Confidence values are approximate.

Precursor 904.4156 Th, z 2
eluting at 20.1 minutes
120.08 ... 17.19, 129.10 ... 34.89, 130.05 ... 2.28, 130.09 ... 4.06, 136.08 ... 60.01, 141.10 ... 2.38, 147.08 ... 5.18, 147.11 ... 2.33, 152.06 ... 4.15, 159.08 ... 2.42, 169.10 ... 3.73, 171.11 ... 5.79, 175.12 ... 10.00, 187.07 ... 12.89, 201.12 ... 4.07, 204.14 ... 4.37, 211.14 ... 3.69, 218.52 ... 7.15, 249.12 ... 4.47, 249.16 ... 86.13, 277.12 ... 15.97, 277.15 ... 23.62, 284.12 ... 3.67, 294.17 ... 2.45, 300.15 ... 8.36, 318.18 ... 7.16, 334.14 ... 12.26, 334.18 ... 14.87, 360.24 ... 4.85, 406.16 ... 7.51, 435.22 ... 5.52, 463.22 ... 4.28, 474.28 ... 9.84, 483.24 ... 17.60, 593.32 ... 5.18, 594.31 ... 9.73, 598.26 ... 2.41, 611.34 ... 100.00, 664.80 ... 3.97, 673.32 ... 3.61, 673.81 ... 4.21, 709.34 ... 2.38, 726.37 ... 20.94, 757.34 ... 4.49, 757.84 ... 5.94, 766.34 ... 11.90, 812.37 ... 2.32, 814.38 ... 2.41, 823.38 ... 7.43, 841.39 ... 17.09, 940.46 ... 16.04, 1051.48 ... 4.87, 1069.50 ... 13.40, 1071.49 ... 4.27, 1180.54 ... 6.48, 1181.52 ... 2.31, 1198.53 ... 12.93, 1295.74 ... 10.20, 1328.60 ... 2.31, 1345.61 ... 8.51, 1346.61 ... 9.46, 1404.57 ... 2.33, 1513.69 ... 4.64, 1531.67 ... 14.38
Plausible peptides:
#1 YIGEFEEVDDHRNGK - very strong, 99%
Elemental formula: C78H114N22O28
Error: -0.4 ppm
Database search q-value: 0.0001
Observed mass: 1806.817 Da
Cleavage: one end was not made by the enzyme
Residues whose order the peaks leave open: Y1-I2, F5-E6
Peak assignments:
147.11: y1
204.14: y2
318.18: y3
474.28: y4
611.34: y5
726.37: y6
841.39: y7
940.46: y8
1069.50: y9
1345.61: y11
673.32: y11++
1531.67: y13
766.34: y13++
277.15: b2
334.18: b3
463.22: b4
129.10: y1-H2O
130.09: y1-NH3
594.31: y5-NH3
709.34: y6-NH3
823.38: y7-H2O
1180.54: y10-H2O
1181.52: y10-NH3
1328.60: y11-NH3
664.80: y11-NH3++
757.34: y13-H2O++
757.84: y13-NH3++
814.38: y14-NH3++
249.16: a2
435.22: a4
159.08: internal GE-CO
171.11: internal IG
187.07: internal GE
249.12: internal EF-CO
277.12: internal EF
294.17: internal HR
300.15: internal IGE
334.14: internal GEF
406.16: internal EFE
120.08: imm(F)
136.08: imm(Y)
1346.61: y11 isotope

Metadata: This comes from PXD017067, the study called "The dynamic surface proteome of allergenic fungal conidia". Proteins were proteolysed with trypsin. The experiment used Q Exactive as its mass spectrometer.